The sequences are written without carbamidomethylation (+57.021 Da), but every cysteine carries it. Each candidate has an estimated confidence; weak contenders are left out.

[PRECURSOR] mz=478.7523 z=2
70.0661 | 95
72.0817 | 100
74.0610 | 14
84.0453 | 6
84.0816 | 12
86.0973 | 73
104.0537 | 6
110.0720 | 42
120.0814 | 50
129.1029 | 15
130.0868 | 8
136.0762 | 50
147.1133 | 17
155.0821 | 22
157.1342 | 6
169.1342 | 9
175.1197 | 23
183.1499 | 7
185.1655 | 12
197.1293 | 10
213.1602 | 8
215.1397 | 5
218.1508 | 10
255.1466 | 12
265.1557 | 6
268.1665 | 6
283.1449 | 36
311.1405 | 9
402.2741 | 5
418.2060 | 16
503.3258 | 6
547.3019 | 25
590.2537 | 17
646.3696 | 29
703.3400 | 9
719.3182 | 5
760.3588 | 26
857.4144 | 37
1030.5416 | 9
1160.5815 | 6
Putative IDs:
1. FYVGFAPR | probable
Chemical formula: C48H65N11O10 | Precursor mass error: -1.6 ppm | Share of listed intensity explained: 50% | From protein: assimilatory sulfite reductase (ferredoxin) (sir, A0ABY3YXW1) | Species: Streptomyces rimosus | Observed mass: 955.490 Da | Residues whose order the peaks leave open: F1-Y2, G4-P7
Identified fragments: 72.0817 (immonium V), 70.0661 (immonium P), 120.0814 (immonium F), 136.0762 (immonium Y), 283.1449 (a2+), 646.3696 (y6+), 547.3019 (y5+), 175.1197 (y1+), 255.1466 (y2-NH3+), 311.1405 (b2+)

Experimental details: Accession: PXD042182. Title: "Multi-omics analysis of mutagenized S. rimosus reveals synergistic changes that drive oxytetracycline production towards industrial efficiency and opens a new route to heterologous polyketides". The sample was taken from Streptomyces rimosus subsp. rimosus. The sample: material: cells. Proteins were proteolysed with trypsin. Acquired on Q Exactive HF. Charge deconvolution was applied to those fragments whose charge was readable.